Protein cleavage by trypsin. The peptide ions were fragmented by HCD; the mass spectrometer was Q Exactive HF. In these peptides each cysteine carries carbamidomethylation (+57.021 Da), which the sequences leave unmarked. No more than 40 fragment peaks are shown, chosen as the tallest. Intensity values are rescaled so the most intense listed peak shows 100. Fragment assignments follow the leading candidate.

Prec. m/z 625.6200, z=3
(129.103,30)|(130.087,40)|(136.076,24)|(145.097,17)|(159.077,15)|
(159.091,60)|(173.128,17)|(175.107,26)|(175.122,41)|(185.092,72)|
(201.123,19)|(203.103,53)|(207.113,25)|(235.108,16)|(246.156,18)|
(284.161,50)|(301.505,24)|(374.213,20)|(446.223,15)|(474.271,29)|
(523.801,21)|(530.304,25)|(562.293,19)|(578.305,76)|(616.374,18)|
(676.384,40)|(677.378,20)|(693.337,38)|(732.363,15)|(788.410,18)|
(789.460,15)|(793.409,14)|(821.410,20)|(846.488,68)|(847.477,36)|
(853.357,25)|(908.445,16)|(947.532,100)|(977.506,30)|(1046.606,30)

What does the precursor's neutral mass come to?
Multiplying (m/z − 1.00728) by 3 gives a neutral mass of 1873.838 Da.

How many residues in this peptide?
It has 16 residues.

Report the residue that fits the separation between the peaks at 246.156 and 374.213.
A gap of 128.057 fits glutamine (Q), residue mass 128.059.

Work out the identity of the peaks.
imm Y	136.08
y1	175.12
y2	246.16
y3	374.21
b4	562.29
y5	578.31
y6	693.34
b6-H2O	732.36
b7	821.41
y7	853.36
b8	908.45

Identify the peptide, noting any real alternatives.
1. YRELTSASNCDGFQAR 0.99

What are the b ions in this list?
b4, b7 and b8.

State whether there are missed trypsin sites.
Cleavage did not occur after R2; the total is 1.